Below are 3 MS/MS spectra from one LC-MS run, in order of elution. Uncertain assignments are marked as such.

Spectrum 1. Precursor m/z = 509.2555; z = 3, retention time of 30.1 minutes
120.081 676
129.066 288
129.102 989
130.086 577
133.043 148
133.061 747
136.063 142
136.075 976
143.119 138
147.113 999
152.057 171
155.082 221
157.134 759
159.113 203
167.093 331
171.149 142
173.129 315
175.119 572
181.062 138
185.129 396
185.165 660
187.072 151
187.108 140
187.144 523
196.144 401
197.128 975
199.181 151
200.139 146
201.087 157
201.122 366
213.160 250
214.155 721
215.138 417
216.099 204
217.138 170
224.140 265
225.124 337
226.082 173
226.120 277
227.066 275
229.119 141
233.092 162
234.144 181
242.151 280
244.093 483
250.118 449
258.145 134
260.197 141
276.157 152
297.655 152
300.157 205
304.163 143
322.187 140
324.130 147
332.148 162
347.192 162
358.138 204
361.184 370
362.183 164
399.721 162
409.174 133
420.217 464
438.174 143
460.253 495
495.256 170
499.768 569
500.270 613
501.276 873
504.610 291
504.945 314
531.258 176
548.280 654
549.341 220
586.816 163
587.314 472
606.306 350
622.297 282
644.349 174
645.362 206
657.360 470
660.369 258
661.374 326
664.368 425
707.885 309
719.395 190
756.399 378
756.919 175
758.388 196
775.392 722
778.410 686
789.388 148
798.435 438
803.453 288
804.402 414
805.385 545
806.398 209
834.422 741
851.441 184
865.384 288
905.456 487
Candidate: DAHNALQDIQSTGR
Estimated confidence: probable
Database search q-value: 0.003
Ion assignments:
548.280: y5
500.270: y9-H2O++
175.119: y1
420.217: y4
661.374: y6
865.384: b8
622.297: b6
758.388: y7-H2O
531.258: y5-NH3
187.072: b2
324.130: b3
438.174: b4

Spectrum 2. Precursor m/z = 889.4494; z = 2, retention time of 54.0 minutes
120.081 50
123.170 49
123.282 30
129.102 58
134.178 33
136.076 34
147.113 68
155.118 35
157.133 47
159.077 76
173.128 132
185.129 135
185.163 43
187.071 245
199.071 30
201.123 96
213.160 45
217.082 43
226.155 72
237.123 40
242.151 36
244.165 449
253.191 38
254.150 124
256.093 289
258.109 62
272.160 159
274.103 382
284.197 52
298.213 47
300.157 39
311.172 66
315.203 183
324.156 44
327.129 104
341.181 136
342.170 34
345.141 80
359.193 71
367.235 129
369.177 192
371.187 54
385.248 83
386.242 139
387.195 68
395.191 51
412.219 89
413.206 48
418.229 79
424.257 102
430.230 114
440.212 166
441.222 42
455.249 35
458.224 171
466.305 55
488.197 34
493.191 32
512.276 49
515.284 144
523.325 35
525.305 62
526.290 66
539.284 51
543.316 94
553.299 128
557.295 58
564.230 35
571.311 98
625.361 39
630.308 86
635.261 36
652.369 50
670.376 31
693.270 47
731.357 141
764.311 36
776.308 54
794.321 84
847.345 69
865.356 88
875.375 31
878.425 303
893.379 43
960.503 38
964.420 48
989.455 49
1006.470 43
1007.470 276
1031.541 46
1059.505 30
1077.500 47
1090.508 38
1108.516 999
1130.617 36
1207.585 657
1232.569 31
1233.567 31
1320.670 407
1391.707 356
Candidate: GESIALVTEFTDEVAS[-18.0106]K
Estimated confidence: favoured
Ion assignments:
1108.516: y10
1207.585: y11
1320.670: y12
274.103: b3
1391.707: y13
878.425: y8
256.093: b3-H2O
1007.470: y9
187.071: b2
369.177: b4-H2O
458.224: b5
440.212: b5-H2O
272.160: int. SIA
515.284: y5
731.357: y7
386.242: y4
185.129: int. IA
173.128: int. SI-CO
553.299: b6-H2O
254.150: int. SIA-H2O
430.230: a5
571.311: b6
201.123: int. SI
543.316: a6
630.308: y6
385.248: int. SIAL
159.077: a2
147.113: y1
129.102: y1-H2O
284.197: int. ALV
652.369: b7-H2O
120.081: immonium F
989.455: y9-H2O
157.133: int. IA-CO
298.213: int. IAL
213.160: int. LV
217.082: int. ES
185.163: int. LV-CO
300.157: int. EVA
1090.508: y10-H2O
493.191: int. EFTD
670.376: b7
199.071: int. ES-H2O

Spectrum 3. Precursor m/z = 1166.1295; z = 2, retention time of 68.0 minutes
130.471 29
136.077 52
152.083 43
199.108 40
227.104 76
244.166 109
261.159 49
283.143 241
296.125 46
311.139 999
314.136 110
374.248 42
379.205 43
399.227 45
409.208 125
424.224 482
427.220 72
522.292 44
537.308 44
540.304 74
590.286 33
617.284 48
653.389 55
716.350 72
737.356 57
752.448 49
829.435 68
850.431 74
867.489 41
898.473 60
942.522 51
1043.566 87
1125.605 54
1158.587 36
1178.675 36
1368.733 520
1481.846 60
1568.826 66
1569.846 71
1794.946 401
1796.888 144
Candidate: unassigned

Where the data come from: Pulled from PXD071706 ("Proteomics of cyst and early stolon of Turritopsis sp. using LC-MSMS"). Experimental condition: organism: Turritopsis sp; material: cyst; treatment: mechanical injury. Protease used: trypsin. Instrument: LTQ Orbitrap, HCD.